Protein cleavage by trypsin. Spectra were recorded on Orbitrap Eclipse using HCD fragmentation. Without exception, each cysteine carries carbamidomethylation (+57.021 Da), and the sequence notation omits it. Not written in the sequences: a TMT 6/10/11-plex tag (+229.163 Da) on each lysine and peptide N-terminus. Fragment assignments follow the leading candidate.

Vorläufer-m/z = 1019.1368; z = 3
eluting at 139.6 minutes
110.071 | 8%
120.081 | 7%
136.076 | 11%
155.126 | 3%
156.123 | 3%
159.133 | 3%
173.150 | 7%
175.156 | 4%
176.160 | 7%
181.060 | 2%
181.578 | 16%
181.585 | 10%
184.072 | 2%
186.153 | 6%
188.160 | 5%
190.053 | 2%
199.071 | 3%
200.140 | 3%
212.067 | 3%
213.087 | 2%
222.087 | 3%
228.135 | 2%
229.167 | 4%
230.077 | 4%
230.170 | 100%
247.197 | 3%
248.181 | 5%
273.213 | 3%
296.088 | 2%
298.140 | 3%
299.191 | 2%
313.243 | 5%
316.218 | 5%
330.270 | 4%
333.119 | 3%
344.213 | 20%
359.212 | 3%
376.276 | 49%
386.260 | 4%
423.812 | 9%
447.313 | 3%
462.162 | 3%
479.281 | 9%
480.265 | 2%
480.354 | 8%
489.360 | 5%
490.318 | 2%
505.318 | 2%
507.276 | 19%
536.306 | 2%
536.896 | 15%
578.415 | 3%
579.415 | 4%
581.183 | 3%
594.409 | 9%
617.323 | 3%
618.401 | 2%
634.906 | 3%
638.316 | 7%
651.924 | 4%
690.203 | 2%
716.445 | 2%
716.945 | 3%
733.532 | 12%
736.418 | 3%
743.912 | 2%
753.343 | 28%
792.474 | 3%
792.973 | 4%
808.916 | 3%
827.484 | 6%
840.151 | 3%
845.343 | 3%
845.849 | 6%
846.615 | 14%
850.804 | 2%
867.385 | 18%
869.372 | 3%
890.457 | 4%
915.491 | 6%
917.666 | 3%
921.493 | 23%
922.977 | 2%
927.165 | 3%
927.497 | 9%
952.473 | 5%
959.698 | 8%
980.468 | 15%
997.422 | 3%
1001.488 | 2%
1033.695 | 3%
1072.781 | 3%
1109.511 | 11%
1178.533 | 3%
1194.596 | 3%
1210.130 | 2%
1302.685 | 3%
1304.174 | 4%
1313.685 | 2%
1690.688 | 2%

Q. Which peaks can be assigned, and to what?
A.
  376.276 y1
  733.532 y2
  846.615 y3
  423.812 y3++
  959.698 y4
  480.354 y4++
  1072.781 y5
  536.896 y5++
  594.409 y6++
  651.924 y7++
  716.445 y8++
  890.457 y10++
  344.213 b1
  507.276 b2
  638.316 b3
  753.343 b4
  867.385 b5
  980.468 b6
  1109.511 b7
  1178.533 b8-H3PO4
  316.218 a1
  479.281 a2
  952.473 a6
  200.140 internal NL-CO
  228.135 internal NL
  230.077 internal DN
  136.076 immonium Y
  230.170 whole tag
  716.945 y8++ isotope

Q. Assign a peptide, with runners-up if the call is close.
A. NYMDNLES[Phospho]S[Phospho]T[Phospho]EDDIIIKK
Estimated confidence: 99%

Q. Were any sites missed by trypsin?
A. 1 altogether: after K17.